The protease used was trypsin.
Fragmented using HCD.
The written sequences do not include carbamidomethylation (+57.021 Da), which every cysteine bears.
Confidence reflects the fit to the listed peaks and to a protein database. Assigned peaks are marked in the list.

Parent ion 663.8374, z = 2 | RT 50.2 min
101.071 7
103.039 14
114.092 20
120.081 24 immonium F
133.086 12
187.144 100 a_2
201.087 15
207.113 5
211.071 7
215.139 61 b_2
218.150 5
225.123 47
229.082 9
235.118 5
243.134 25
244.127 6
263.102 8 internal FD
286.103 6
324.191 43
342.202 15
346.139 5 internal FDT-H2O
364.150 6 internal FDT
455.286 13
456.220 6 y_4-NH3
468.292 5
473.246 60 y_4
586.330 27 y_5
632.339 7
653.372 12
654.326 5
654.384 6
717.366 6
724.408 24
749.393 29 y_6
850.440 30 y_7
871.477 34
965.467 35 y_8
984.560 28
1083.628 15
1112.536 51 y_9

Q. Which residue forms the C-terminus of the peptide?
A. It is arginine (R).

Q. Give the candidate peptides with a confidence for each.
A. TLFDTYLPNSR
Match confidence: firm, 99%